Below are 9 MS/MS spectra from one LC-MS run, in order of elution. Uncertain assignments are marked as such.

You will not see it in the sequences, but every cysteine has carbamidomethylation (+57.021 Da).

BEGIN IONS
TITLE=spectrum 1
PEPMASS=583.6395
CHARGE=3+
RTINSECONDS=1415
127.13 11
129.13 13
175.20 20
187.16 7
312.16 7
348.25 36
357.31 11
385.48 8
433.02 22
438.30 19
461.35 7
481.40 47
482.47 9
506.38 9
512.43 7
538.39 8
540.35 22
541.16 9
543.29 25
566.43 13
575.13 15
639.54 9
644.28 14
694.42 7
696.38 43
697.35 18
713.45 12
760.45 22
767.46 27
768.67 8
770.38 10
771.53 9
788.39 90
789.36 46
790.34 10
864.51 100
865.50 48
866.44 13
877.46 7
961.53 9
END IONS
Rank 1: RVTGETSGPPAGVEVHR
ID confidence: near certain, 99%
Modified residues: none
Protein: Acetyltransferase, GNAT family (MSMEI_0973, I7FF19)
Residues whose order the peaks leave open: R1-T3, G4-E5, S7-G8, E14-V15
Peaks accounted for: 129.13 is a1, 175.20 is y1, 312.16 is y2, 357.31 is b3, 433.02 is y8++, 481.40 is y9++, 540.35 is y4, 541.16 is y4 iso1, 543.29 is b5, 639.54 is y5, 644.28 is b6, 696.38 is y6, 697.35 is y6 iso1, 713.45 is b7-H2O, 767.46 is y7, 770.38 is b8-H2O, 788.39 is b8, 789.36 is b8 iso1, 864.51 is y8, 865.50 is y8 iso1, 961.53 is y9

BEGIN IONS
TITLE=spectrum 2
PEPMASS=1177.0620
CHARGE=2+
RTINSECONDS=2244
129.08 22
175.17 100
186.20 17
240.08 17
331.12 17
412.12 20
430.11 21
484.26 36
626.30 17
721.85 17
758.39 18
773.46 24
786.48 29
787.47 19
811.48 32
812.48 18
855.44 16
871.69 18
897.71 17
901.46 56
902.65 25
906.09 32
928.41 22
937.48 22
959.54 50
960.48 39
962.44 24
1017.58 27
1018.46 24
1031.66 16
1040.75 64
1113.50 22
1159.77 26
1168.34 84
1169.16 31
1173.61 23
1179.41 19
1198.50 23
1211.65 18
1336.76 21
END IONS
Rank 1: GSEGVIPAAEQVPGERYEHGDR
ID confidence: very likely, 90%
Modified residues: none
Protein: Transcription termination/antitermination protein NusA (nusA, I7G703)
Residues whose order the peaks leave open: G1-E3, P7-A9, Q11-E18, H19-D21
Peaks accounted for: 175.17 is y1, 331.12 is b4, 412.12 is b5-H2O, 430.11 is b5, 484.26 is y4, 721.85 is y12++, 758.39 is y6-H2O, 786.48 is y13++, 906.09 is y16++, 962.44 is y17++, 1031.66 is y19-H2O++, 1040.75 is y19++, 1168.34 is parent-H2O++, 1198.50 is y10-NH3

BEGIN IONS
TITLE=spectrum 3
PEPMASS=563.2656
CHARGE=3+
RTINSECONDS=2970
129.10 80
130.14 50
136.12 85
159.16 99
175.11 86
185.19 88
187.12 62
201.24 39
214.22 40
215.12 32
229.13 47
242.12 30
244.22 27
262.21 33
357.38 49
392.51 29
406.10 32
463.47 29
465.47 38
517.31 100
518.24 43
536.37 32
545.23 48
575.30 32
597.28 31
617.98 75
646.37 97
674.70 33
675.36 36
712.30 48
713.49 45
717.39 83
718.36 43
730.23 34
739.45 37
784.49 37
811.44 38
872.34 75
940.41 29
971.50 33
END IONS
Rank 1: NNVHEYDVAEGWVR
ID confidence: near certain, 99%
Modified residues: none
Protein: Glutathione peroxidase (MSMEI_3644, I7G3H5)
Residues whose order the peaks leave open: V3-D7, G11-V13
Peaks accounted for: 136.12 is Y immonium, 159.16 is W immonium, 175.11 is y1, 229.13 is b2, 517.31 is y4, 518.24 is y4 iso1, 646.37 is y5, 717.39 is y6, 718.36 is y6 iso1, 730.23 is y12++, 872.34 is b7, 971.50 is b8

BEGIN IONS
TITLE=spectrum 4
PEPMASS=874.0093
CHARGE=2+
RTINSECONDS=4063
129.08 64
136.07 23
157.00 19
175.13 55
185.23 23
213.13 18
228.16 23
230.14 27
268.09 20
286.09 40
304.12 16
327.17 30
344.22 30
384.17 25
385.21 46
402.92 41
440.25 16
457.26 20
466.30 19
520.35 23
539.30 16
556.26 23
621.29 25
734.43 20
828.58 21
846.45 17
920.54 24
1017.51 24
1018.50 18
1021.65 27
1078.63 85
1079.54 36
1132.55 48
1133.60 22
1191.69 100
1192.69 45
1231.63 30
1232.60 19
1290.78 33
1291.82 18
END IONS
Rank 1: TKNLVLGTSVLTPTFR
ID confidence: near certain, 98%
Modified residues: none
Protein: F420-dependent glucose-6-phosphate dehydrogenase (fgd, A0QQJ4)
Residues whose order the peaks leave open: T1-K2, S9-V10, P13-F15
Peaks accounted for: 175.13 is y1, 213.13 is b2-NH3, 230.14 is b2, 304.12 is y2-H2O, 327.17 is b3-NH3, 344.22 is b3, 440.25 is b4-NH3, 457.26 is b4, 520.35 is y4, 539.30 is b5-NH3, 556.26 is b5, 621.29 is y5, 734.43 is y6, 920.54 is y8, 1021.65 is y9, 1078.63 is y10, 1079.54 is y10 iso1, 1191.69 is y11, 1192.69 is y11 iso1, 1290.78 is y12, 1291.82 is y12 iso1

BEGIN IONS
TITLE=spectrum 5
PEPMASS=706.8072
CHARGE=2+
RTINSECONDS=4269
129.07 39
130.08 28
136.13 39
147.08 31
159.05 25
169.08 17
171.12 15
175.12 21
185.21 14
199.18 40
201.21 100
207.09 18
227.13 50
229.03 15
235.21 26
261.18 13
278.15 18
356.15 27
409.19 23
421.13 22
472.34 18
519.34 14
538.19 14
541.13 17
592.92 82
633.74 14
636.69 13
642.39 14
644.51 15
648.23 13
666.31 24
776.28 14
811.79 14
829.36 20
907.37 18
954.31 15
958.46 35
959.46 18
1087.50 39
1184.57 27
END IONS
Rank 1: DLPEEYQEMMK
ID confidence: near certain, 99%
Modified residues: none
Protein: Uncharacterized protein (MSMEG_4688, A0R1B1)
Residues whose order the peaks leave open: D1-L2
Peaks accounted for: 129.07 is y1-H2O, 136.13 is Y immonium, 147.08 is y1, 201.21 is a2, 229.03 is b2, 261.18 is y2-NH3, 278.15 is y2, 409.19 is y3, 538.19 is y4, 592.92 is y9++, 648.23 is y5-H2O, 666.31 is y5, 829.36 is y6, 958.46 is y7, 959.46 is y7 iso1, 1087.50 is y8, 1184.57 is y9

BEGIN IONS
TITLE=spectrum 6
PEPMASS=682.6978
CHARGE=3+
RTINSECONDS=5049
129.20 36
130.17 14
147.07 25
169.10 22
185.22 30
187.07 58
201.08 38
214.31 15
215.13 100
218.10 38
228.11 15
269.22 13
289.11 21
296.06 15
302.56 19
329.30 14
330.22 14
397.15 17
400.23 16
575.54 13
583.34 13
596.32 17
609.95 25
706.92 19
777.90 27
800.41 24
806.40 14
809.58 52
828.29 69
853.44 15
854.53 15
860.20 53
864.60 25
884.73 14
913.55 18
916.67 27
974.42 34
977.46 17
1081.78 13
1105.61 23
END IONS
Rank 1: VDLTGGLGDIKIDM[+15.9949]AELAAK
ID confidence: near certain, 99%
Modified residues: oxidation on M14
Protein: Fatty acid synthase (MSMEI_4637, I7GCU8)
Residues whose order the peaks leave open: G5-D9, I12-L17
Peaks accounted for: 147.07 is y1, 187.07 is a2, 201.08 is y2-NH3, 215.13 is b2, 218.10 is y2, 289.11 is y3, 609.95 is y11++, 800.41 is a9 or y16-H2O++, 809.58 is y16++, 828.29 is b9, 860.20 is y17++, 916.67 is y18++, 974.42 is y19++, 977.46 is y9, 1105.61 is y10

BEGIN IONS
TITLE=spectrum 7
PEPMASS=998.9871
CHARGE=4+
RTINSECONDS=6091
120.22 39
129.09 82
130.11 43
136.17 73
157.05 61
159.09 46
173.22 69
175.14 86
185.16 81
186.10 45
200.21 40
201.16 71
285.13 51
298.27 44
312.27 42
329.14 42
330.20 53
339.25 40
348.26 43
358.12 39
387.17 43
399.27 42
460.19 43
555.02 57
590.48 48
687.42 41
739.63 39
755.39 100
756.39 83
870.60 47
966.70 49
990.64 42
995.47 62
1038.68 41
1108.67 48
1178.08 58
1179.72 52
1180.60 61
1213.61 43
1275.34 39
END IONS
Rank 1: VLVLDTDYKKYLLFCMENSAEPEQSLACQCLVR
ID confidence: toss-up, 50%
Other candidates: RSGGPYFDDLAVGQVFDTAPSMTLTEGAAAAHQAVIGDR via the M+1 peak, long shot, 10%
More than one peptide fits the precursor and some of the fragments.
Peaks accounted for (top candidate): 120.22 is F immonium, 136.17 is Y immonium, 157.05 is y1-H2O, 175.14 is y1, 185.16 is a2, 312.27 is b3, 387.17 is y3

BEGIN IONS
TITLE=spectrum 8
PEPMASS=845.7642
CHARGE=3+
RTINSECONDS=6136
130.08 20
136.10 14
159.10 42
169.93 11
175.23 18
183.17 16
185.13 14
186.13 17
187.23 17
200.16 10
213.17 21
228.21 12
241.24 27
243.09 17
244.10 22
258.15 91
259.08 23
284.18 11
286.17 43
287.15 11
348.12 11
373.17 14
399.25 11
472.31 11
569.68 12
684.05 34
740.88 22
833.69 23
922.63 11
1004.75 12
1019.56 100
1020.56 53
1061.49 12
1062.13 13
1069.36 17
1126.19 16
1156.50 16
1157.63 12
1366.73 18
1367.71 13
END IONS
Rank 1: WVLEDQVADLPLHPGFAASWQR
ID confidence: very likely, 90%
Modified residues: none
Residues whose order the peaks leave open: W1-V2, D5-V7, A8-D9, P11-L12, G15-Q21
Peaks accounted for: 159.10 is W immonium, 175.23 is y1, 200.16 is b3++, 258.15 is a2, 286.17 is b2, 399.25 is b3, 472.31 is y3-NH3, 684.05 is y12++, 740.88 is y13++, 833.69 is y15++, 922.63 is y8, 1004.75 is y18++, 1019.56 is y9, 1020.56 is y9 iso1, 1069.36 is y19++, 1156.50 is y10, 1157.63 is y10 iso1, 1366.73 is y12, 1367.71 is y12 iso1

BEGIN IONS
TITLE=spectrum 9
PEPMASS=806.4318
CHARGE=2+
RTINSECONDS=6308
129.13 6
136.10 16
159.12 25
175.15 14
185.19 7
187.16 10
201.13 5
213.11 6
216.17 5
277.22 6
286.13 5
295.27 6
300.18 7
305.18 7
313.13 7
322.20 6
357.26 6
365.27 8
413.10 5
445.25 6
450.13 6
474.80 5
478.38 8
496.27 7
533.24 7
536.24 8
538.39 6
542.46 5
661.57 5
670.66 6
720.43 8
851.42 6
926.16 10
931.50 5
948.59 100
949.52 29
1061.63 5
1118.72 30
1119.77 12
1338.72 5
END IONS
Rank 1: SVSGYGLPMALTLFR
ID confidence: near certain, 99%
Modified residues: none
Protein: Diaminobutyrate--2-oxoglutarate transaminase (ectB, A0QZ52)
Residues whose order the peaks leave open: S1-V2, G4-Y5, A10-L11, T12-L13
Peaks accounted for: 136.10 is Y immonium, 159.12 is a2, 175.15 is y1, 187.16 is b2, 305.18 is y2-NH3, 313.13 is b4-H2O, 322.20 is y2, 474.80 is y8++, 533.24 is b6-H2O, 536.24 is y4, 720.43 is y6, 851.42 is y7, 931.50 is y8-NH3, 948.59 is y8, 949.52 is y8 iso1, 1061.63 is y9, 1118.72 is y10, 1119.77 is y10 iso1, 1338.72 is y12

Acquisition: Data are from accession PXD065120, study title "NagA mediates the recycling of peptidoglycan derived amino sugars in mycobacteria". The origin of the sample is Mycolicibacterium smegmatis. Sample details: material: whole cells; medium: Middlebrook 7H9; time: mid-exponential phase (OD600 0.8); genotype: wild type. The proteins were cleaved with trypsin. The mass spectrometer was Orbitrap Fusion. Fragments were measured at unit resolution, so match them within 0.5 m/z.